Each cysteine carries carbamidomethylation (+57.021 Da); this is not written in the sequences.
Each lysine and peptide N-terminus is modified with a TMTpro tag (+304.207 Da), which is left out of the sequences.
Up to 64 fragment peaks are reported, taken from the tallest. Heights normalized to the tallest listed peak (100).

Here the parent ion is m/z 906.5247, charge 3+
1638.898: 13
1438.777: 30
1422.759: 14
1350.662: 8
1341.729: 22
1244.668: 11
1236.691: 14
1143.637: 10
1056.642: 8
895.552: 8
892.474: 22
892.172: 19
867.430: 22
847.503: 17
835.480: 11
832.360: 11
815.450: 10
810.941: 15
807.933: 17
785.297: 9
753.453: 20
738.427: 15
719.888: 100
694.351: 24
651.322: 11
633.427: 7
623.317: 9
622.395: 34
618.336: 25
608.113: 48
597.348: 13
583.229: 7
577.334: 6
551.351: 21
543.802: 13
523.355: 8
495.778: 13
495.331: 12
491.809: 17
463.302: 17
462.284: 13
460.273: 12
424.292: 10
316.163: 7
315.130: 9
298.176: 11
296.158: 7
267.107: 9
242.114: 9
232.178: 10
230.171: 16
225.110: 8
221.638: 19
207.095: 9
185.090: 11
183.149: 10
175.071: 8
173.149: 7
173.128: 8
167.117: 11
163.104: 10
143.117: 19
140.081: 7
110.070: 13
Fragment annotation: y(4)(2+) (221.638) | int. SGP (242.114) | int. PPT (296.158) | int. PLS (298.176) | b(3)(2+) (463.302) | b(4)(2+) (491.809) | y(12)(2+) (543.802) | y(16)(2+) (719.888) | y(8) (738.427) | y(18)-H2O(2+) (810.941) | y(9) (835.480) | y(13) (1143.637) | y(14) (1244.668) | y(15) (1341.729) | y(16) (1438.777) | y(18) (1638.898)
Peptide: KTSGPLSPPTGPPGPAPAGPAVR (confidence 99%)
Molecular formula: C110[13C]14H203N29[15N]4O34; Precursor mass error: +0.1 ppm; Intensity explained: 33%; Backbone bonds with an ion: 11 of 22; Protein: Tuberin (TSC2, P49815); Protein's organism: Homo sapiens; Observed mass: 2716.552 Da

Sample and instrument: Material from Homo sapiens was analysed. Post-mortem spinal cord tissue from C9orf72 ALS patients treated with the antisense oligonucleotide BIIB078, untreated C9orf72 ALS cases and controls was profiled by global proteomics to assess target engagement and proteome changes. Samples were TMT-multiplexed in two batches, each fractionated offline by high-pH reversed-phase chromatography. Recorded for this sample: run type: fraction series; material: spinal cord tissue; extract: high-pH reversed-phase peptide fraction; fraction: 24. Peptides were produced with trypsin as the protease. Fragmentation by HCD; spectra measured on Orbitrap Astral.